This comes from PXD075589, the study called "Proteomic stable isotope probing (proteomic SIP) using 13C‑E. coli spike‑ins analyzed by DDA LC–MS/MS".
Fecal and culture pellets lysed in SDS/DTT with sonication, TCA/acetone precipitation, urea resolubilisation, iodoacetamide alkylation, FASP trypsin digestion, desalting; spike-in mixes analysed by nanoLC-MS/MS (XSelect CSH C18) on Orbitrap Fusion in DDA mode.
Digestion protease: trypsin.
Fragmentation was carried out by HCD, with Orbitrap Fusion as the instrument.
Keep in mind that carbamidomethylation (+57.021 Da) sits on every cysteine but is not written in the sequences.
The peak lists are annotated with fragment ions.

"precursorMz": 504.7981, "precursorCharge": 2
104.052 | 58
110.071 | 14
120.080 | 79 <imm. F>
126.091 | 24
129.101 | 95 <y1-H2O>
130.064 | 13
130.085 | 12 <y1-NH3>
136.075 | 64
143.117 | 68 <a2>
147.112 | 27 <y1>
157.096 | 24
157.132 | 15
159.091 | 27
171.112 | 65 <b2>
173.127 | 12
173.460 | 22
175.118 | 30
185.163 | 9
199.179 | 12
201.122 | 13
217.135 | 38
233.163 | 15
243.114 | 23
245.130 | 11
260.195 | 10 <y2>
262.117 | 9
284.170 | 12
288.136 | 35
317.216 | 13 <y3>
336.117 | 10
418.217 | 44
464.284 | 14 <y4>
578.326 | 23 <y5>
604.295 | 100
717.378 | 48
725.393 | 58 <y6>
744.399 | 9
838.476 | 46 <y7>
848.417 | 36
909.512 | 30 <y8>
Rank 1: VAIFNFGLK
Confidence in the match: 99%
Modified residues: none | Formula: C50H77N11O11 | Precursor error: +1.2 ppm | Share of listed intensity explained: 43% | Cleavages seen: 8 of 8 | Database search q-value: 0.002 | Order not shown by the fragments: none